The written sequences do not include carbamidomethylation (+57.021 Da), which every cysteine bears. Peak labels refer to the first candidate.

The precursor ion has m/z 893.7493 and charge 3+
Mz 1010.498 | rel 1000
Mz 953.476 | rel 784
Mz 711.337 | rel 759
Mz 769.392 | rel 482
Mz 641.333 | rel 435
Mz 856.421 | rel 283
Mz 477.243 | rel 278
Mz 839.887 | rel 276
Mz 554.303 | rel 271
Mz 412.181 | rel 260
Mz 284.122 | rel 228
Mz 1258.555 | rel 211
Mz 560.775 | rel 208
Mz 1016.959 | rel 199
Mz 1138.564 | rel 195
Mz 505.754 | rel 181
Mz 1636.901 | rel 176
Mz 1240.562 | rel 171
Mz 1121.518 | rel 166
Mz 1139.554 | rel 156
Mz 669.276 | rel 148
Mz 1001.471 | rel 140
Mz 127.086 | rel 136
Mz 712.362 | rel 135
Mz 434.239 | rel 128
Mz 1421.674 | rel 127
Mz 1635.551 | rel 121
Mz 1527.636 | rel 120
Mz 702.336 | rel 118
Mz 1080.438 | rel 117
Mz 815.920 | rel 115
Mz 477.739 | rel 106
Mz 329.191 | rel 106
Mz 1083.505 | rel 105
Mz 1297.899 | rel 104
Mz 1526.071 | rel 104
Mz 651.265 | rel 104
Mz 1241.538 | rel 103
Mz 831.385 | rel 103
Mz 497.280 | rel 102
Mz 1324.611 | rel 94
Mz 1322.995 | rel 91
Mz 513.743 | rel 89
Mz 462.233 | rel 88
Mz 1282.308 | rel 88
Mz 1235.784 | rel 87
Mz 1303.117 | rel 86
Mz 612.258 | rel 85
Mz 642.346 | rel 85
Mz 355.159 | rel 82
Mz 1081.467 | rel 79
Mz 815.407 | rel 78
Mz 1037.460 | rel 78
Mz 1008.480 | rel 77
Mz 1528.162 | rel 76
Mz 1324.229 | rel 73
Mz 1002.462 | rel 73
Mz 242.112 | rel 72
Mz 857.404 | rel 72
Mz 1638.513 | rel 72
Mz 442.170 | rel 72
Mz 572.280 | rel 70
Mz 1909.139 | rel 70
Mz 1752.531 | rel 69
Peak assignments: y3 at 329.191 | y5 at 497.280 | y6 at 554.303 | y7 at 641.333 | y8 at 712.362 | y9 at 769.392 | y10 at 856.421 | y11 at 953.476 | y11^2 at 477.243 | y12 at 1010.498 | y12^2 at 505.754 | y13 at 1138.564 | y15 at 1324.611 | y16 at 1421.674 | y16^2 at 711.337 | y19^2 at 839.887 | y23^2 at 1016.959 | b5 at 462.233 | b9 at 857.404 | b11 at 1001.471 | b14 at 1258.555 | y13-NH3 at 1121.518 | y13-H2O^2 at 560.775 | y16-H2O^2 at 702.336 | y19-NH3^2 at 831.385 | b6-H2O at 572.280 | b14-H2O at 1240.562 | b14-NH3 at 1241.538 | a5 at 434.239 | int. GSP at 242.112 | int. PGE at 284.122 | int. PP(+15.99)GS at 355.159 | int. PGEQ at 412.181
Matches:
1. GFSGLQGPP(+15.99)GSP(+15.99)GSPGEQGPSGASGPAGPR - 0.70
Measured neutral mass: 2678.226 Da

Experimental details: The digestion used trypsin. Analysis was carried out on LTQ Orbitrap Velos.